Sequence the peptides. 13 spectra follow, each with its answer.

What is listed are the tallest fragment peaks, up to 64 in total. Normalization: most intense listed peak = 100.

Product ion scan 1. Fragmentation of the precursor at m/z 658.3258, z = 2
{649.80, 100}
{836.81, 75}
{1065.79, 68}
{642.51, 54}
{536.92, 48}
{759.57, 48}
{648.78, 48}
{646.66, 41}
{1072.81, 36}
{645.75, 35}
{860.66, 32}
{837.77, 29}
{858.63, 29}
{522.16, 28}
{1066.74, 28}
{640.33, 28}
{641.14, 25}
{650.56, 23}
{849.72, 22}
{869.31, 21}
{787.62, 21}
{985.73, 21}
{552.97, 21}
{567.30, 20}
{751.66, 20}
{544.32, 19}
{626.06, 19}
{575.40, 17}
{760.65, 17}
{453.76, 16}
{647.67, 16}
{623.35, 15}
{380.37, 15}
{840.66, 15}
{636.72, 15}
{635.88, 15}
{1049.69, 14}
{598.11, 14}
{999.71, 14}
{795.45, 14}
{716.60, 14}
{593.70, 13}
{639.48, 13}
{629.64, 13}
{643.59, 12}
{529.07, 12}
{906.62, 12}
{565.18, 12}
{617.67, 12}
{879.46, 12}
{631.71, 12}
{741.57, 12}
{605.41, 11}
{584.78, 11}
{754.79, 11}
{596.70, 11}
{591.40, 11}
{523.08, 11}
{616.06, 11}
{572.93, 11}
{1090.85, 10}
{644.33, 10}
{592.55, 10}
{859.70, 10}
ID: WGDVAAHFDVAK (confidence 98%)
Modifications: none | Mass error: +1.0 ppm | Order not shown by the fragments: W1-G2, D3-V4, H7-D9, V10-K12
Matched peaks: 716.60 y6, 787.62 y7, 858.63 y8, 1072.81 y10, 536.92 y10++, 999.71 b9, 649.80 prec-H2O++, 859.70 y8 iso1

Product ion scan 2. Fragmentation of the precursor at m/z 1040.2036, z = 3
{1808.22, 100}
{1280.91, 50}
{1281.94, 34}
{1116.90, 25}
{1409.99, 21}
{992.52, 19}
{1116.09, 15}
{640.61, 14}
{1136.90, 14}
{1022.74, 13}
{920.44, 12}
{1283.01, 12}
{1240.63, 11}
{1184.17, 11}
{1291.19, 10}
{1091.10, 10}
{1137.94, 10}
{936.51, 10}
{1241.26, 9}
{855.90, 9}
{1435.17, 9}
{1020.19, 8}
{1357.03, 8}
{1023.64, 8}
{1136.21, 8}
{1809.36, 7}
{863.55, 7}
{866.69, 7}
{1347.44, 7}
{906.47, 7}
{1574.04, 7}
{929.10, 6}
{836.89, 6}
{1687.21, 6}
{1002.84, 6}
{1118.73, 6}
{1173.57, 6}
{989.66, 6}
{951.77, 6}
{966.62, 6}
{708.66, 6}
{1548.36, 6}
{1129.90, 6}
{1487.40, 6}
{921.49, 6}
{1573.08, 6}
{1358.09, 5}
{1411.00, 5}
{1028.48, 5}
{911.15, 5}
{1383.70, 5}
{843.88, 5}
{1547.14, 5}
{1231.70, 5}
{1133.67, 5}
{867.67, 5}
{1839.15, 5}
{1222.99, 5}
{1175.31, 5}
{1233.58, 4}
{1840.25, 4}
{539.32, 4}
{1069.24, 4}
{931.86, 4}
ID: DGKPYALDYLPTVIYEPMSVLITMFNK (confidence 90%)
Modifications: none | Mass error: +2.7 ppm | Order not shown by the fragments: D1-L10, P11-V13, P17-V20, M24-K27
Matched peaks: 539.32 y4, 640.61 y5, 866.69 y7, 1280.91 y11, 1573.08 y13, 843.88 y14++, 1136.90 b10, 1547.14 b14, 855.90 b15++, 1839.15 b16, 920.44 b16++, 1240.63 b22++, 708.66 b13-H2O++, 911.15 b16-H2O++, 1347.44 b24-H2O++, 1409.99 y12 or y24++, 867.67 y7 iso1, 1137.94 b10 iso1, 1281.94 y11 iso1, 1574.04 y13 iso1, 1840.25 b16 iso1

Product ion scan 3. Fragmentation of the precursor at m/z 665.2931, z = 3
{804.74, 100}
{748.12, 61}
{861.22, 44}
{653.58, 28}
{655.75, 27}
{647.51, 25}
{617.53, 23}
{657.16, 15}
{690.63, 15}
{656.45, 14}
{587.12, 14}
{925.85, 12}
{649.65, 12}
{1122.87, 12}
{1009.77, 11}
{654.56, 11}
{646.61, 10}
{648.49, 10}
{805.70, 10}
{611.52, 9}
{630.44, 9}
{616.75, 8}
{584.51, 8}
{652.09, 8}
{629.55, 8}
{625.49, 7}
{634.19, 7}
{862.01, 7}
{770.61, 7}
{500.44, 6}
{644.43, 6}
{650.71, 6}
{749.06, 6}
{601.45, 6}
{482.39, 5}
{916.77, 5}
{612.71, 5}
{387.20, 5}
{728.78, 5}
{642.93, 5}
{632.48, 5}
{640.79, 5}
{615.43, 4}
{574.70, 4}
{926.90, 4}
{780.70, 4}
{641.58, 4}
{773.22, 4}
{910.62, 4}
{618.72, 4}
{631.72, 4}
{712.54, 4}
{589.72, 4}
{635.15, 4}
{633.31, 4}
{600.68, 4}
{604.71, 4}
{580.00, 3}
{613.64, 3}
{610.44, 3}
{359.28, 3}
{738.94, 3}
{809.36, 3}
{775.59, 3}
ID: GSEILDM[Oxidation]SSDQDSTDLHK (confidence 90%)
Modifications: oxidation on M7 | Mass error: -0.4 ppm | Order not shown by the fragments: S8-K18
Matched peaks: 616.75 y11++, 690.63 y12++, 748.12 y13++, 804.74 y14++, 861.22 y15++, 925.85 y16++, 646.61 y17+++, 387.20 b4, 500.44 b5, 615.43 b6

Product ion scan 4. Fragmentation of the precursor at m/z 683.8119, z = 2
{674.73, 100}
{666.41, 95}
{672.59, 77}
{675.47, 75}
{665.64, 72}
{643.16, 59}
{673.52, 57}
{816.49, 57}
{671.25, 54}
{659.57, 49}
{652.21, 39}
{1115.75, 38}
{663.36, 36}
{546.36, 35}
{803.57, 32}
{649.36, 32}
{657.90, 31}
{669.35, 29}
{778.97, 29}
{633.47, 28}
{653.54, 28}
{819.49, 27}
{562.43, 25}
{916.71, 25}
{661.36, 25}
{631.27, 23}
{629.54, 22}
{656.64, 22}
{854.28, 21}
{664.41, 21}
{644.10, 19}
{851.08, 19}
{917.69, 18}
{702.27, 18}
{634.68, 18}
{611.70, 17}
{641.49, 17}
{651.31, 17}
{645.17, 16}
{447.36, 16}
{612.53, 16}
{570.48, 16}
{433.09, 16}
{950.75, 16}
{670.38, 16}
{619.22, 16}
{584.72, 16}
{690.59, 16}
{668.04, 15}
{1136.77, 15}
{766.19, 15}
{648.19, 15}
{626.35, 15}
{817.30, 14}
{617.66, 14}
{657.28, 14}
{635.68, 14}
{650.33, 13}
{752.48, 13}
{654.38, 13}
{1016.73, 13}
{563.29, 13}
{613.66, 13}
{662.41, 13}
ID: ETADM[Oxidation]IQDNVSK (confidence 99%)
Modifications: oxidation on M5 | Mass error: +0.8 ppm | Protein: V-type proton ATPase subunit C (SELMODRAFT_111716, D8S9Y0) | Order not shown by the fragments: E1-M5, I6-Q7, N9-K12
Matched peaks: 447.36 y4, 562.43 y5, 803.57 y7, 674.73 prec-H2O++

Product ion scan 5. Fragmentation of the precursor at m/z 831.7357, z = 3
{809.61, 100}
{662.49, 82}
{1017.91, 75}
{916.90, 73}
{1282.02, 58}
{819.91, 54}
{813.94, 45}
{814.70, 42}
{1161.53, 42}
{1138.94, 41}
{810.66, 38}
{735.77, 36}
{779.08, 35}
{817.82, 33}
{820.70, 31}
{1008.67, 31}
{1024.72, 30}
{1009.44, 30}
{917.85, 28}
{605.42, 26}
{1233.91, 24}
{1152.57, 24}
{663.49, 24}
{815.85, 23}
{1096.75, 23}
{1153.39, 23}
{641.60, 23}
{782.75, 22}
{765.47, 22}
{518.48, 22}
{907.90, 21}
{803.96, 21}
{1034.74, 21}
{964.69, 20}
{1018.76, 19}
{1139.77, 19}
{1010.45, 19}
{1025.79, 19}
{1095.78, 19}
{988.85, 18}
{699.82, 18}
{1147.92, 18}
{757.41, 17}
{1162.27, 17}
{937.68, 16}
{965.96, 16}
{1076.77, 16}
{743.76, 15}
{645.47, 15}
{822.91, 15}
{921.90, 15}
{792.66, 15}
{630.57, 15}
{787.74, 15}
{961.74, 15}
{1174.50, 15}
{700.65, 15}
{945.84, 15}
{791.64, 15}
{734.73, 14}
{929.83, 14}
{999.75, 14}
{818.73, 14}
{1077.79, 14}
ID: TASTVIDEFSSLFASQFGSGNEAK (confidence 90%)
Modifications: none | Mass error: +5.8 ppm | Order not shown by the fragments: T1-A2, S3-V5, I6-E8, S10-F13, G20-E22
Matched peaks: 518.48 y5, 605.42 y6, 662.49 y7, 809.61 y8, 937.68 y9, 1024.72 y10, 1095.78 y11, 765.47 y15++, 1017.91 y19++, 1161.53 y22++, 817.82 b8, 964.69 b9, 735.77 b14++, 779.08 b15++, 916.90 b17++, 988.85 b19++, 1138.94 b22++, 1174.50 b23++, 645.47 y7-NH3, 791.64 y8-H2O, 663.49 y7 iso1, 810.66 y8 iso1, 818.73 b8 iso1, 1025.79 y10 iso1

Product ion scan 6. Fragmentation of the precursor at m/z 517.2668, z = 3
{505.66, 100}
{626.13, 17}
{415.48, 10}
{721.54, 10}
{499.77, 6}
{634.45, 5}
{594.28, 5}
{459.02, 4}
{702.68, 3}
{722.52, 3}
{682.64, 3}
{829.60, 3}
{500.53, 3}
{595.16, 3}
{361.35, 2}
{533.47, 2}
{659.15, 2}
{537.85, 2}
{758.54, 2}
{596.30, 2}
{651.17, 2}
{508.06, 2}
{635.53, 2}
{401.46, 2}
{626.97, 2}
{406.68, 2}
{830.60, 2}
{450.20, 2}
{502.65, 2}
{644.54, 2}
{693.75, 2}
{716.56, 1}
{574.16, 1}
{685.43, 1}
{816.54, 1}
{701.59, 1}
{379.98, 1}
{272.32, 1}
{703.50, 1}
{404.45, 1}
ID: KWLTDNASTEVASK (confidence 99%)
Modifications: none | Mass error: +0.1 ppm | Order not shown by the fragments: K1-N6, E10-A12, S13-K14
Matched peaks: 533.47 y5, 634.45 y6, 721.54 y7, 361.35 y7++, 758.54 b6, 829.60 b7, 415.48 b7++, 459.02 b8++, 659.15 b12++, 635.53 y6 iso1, 722.52 y7 iso1, 830.60 b7 iso1

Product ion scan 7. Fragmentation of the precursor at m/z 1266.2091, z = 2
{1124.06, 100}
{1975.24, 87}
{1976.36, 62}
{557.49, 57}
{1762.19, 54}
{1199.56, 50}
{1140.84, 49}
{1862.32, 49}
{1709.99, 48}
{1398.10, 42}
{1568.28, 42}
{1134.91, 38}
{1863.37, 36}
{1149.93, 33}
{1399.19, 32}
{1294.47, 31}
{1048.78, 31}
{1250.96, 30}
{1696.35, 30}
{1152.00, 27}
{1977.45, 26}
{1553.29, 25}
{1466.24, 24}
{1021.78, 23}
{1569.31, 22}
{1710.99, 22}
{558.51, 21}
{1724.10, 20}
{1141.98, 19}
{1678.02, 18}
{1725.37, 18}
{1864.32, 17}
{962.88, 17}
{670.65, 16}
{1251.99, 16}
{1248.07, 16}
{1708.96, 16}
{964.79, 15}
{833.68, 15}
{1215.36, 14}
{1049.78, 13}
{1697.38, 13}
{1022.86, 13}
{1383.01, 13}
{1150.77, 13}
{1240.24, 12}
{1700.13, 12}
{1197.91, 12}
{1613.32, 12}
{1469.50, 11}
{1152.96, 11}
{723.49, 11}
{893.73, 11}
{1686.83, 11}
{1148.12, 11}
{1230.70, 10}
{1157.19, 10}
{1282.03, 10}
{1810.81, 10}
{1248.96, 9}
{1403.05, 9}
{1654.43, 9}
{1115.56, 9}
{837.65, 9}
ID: [Acetyl]-GSVPGVAILGAGIFTTSQYLPILSK (confidence 99%)
Modifications: acetylation on the N-terminus | Mass error: -0.4 ppm | Protein: Gfo/Idh/MocA-like oxidoreductase N-terminal domain-containing protein (SELMODRAFT_92921, D8RF09) | Order not shown by the fragments: G1-V3, P4-I8, S17-Q18, P21-K25
Matched peaks: 557.49 y5, 670.65 y6, 833.68 y7, 1048.78 y9, 1149.93 y10, 1250.96 y11, 1398.10 y12, 1568.28 y14, 1696.35 y16, 1124.06 y22++, 723.49 b8, 893.73 b10, 964.79 b11, 1021.78 b12, 1134.91 b13, 1282.03 b14, 1383.01 b15, 1862.32 b19, 1975.24 b20, 558.51 y5 iso1, 1022.86 b12 iso1, 1049.78 y9 iso1, 1150.77 y10 iso1, 1251.99 y11 iso1, 1399.19 y12 iso1, 1569.31 y14 iso1, 1697.38 y16 iso1, 1863.37 b19 iso1, 1976.36 b20 iso1

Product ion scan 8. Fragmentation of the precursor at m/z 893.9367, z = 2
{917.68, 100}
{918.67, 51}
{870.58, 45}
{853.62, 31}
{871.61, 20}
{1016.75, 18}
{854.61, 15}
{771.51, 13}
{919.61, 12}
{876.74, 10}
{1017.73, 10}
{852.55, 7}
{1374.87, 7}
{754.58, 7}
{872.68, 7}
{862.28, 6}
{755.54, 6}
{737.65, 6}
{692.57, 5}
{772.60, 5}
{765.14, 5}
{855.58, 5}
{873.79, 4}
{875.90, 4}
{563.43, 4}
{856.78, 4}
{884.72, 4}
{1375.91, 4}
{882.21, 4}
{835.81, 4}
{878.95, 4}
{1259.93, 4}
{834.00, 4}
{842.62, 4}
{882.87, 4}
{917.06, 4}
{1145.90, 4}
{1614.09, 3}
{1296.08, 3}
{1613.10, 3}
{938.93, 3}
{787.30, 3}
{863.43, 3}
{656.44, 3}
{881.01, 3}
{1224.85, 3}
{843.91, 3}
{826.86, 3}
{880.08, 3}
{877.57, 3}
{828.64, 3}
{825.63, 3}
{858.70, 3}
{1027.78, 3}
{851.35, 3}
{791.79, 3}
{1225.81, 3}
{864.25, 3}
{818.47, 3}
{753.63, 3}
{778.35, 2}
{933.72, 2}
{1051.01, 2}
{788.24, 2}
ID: DVVVDNEVPQEAAM[Oxidation]VR (confidence 99%)
Modifications: oxidation on M14 | Mass error: +1.2 ppm | Order not shown by the fragments: D1-V3, P9-Q10, A12-V15
Matched peaks: 563.43 y5, 692.57 y6, 917.68 y8, 1016.75 y9, 1145.90 y10, 1259.93 y11, 1374.87 y12, 737.65 y13++, 771.51 b7, 870.58 b8, 1224.85 b11, 1613.10 b15, 753.63 b7-H2O, 754.58 b7-NH3, 852.55 b8-H2O, 853.62 b8-NH3, 842.62 a8, 772.60 b7 iso1, 854.61 b8-NH3 iso1, 871.61 b8 iso1, 918.67 y8 iso1, 1017.73 y9 iso1, 1225.81 b11 iso1, 1375.91 y12 iso1, 1614.09 b15 iso1

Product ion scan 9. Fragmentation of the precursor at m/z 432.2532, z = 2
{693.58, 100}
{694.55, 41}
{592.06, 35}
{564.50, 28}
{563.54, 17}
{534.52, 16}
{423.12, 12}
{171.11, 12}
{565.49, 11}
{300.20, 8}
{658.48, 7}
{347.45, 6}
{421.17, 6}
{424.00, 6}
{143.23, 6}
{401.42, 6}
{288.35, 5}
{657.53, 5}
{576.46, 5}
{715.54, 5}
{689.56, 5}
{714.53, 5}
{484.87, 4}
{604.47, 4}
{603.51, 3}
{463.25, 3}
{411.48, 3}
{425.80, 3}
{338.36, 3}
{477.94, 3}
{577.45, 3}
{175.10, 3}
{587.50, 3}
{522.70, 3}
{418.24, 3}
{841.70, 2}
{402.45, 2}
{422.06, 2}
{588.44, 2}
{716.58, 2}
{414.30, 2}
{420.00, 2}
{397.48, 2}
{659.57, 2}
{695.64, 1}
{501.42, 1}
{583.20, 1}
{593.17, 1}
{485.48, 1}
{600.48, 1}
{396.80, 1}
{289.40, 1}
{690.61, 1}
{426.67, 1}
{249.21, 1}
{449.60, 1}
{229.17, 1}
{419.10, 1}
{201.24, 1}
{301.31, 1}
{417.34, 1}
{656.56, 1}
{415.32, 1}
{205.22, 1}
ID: AVEYLLR (confidence 99%)
Modifications: none | Mass error: +0.7 ppm | Order not shown by the fragments: A1-V2
Matched peaks: 175.10 y1, 288.35 y2, 401.42 y3, 564.50 y4, 693.58 y5, 347.45 y5++, 171.11 b2, 300.20 b3, 463.25 b4, 576.46 b5, 689.56 b6, 143.23 a2, 423.12 prec-H2O++, 565.49 y4 iso1, 690.61 b6 iso1, 694.55 y5 iso1

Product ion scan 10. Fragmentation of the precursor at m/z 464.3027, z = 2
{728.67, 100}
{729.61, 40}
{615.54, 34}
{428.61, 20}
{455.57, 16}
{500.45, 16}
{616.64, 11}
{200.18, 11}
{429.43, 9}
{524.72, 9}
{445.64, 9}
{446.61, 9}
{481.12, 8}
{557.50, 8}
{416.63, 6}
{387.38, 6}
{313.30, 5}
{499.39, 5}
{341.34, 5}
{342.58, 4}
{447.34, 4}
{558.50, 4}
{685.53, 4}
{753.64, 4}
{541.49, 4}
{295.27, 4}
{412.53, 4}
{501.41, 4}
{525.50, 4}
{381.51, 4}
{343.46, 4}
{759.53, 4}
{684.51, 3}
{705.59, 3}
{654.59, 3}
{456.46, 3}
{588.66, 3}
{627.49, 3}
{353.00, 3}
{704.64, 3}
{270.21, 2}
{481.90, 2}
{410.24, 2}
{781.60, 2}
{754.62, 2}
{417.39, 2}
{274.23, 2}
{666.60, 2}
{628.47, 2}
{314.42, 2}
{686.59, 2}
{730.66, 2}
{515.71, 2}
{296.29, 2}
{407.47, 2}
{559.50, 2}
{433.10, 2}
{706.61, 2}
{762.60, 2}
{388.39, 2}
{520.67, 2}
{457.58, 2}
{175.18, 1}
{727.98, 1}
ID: AKLDILVR (confidence 99%)
Modifications: none | Mass error: -0.5 ppm | Order not shown by the fragments: A1-K2
Matched peaks: 274.23 y2, 387.38 y3, 500.45 y4, 615.54 y5, 728.67 y6, 200.18 b2, 313.30 b3, 541.49 b5, 654.59 b6, 753.64 b7, 295.27 b3-H2O, 455.57 prec-H2O++, 388.39 y3 iso1, 501.41 y4 iso1, 616.64 y5 iso1, 729.61 y6 iso1, 754.62 b7 iso1

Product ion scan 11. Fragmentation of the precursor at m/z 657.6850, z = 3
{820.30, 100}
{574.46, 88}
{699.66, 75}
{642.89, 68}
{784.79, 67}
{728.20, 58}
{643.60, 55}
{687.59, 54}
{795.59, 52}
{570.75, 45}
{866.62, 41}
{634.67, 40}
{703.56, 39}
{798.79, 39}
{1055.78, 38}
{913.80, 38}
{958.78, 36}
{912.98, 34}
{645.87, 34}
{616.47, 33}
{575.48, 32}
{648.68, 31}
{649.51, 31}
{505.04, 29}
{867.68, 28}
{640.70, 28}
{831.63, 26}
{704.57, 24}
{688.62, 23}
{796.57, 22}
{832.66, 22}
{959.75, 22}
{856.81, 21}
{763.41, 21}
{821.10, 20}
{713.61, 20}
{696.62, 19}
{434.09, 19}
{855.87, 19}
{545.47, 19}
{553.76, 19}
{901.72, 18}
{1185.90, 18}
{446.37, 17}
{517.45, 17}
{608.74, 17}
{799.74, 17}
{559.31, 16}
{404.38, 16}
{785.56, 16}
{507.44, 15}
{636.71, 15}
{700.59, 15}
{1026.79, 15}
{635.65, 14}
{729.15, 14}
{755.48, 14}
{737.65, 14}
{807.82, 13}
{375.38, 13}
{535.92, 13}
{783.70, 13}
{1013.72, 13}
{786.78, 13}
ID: VPENNAAVAFGDVLGLAWK (confidence 99%)
Modifications: none | Mass error: +3.6 ppm | Order not shown by the fragments: V1-A7, D12-V13
Matched peaks: 404.38 y3, 517.45 y4, 574.46 y5, 687.59 y6, 901.72 y8, 958.78 y9, 553.76 y10++, 696.62 b7, 795.59 b8, 866.62 b9, 434.09 b9++, 1013.72 b10, 507.44 b10++, 535.92 b11++, 642.89 b13++, 699.66 b14++, 728.20 b15++, 784.79 b16++, 820.30 b17++, 912.98 b18++, 575.48 y5 iso1, 688.62 y6 iso1, 796.57 b8 iso1, 867.68 b9 iso1, 959.75 y9 iso1

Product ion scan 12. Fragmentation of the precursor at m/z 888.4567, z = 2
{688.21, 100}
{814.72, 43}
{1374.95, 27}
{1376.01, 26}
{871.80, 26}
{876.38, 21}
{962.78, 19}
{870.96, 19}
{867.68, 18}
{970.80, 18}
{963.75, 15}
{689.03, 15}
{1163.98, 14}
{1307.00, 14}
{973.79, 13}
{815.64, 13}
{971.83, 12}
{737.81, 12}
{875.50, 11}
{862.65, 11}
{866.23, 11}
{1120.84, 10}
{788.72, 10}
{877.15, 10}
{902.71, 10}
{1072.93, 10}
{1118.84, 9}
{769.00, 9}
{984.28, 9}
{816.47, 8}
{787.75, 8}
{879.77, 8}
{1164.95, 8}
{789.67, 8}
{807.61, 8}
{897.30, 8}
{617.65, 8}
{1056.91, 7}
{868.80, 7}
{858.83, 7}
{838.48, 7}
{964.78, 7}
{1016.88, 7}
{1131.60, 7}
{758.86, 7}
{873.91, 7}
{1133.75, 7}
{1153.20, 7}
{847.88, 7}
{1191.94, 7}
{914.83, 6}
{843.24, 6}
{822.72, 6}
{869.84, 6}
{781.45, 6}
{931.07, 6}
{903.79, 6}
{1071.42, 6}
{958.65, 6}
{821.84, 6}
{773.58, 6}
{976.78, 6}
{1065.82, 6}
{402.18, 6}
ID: [Acetyl]-MEVPGSYGVPWLSAIK (confidence 90%)
Modifications: acetylation on the N-terminus | Mass error: +1.4 ppm | Order not shown by the fragments: M1-E2, P4-S6, G8-V9, P10-K16
Matched peaks: 814.72 y7, 970.80 y9, 1133.75 y10, 1374.95 y13, 688.21 y13++, 737.81 y14++, 402.18 b3, 962.78 b9, 879.77 prec-H2O++, 815.64 y7 iso1, 971.83 y9 iso1, 1376.01 y13 iso1

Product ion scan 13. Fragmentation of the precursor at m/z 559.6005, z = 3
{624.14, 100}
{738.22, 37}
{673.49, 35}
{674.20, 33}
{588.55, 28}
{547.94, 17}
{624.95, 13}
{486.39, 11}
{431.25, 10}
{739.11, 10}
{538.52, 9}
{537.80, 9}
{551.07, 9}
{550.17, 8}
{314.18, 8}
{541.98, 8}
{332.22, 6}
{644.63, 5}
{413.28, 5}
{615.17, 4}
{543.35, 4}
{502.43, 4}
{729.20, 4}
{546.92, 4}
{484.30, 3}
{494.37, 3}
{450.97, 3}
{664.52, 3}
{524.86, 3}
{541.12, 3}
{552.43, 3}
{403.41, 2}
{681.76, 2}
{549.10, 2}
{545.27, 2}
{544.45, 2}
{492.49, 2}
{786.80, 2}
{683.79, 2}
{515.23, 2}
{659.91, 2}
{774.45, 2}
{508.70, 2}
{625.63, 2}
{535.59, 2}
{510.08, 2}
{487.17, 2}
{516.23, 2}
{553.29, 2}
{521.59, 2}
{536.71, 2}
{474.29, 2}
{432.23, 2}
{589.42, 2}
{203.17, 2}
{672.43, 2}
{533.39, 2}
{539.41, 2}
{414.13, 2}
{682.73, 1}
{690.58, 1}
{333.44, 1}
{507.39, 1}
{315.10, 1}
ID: DSEVATSSSFKPEHR (confidence 99%)
Modifications: none | Mass error: -0.3 ppm | Order not shown by the fragments: D1-S2, S9-R15
Matched peaks: 450.97 y7++, 494.37 y8++, 537.80 y9++, 588.55 y10++, 624.14 y11++, 673.49 y12++, 738.22 y13++, 332.22 b3, 431.25 b4, 502.43 b5, 314.18 b3-H2O, 413.28 b4-H2O, 484.30 b5-H2O, 414.13 b4-H2O iso1, 432.23 b4 iso1

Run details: Taxon: Selaginella moellendorffii. The digesting enzyme was trypsin. Data acquired on Orbitrap Fusion Lumos. Fragment tolerance: 0.5 m/z.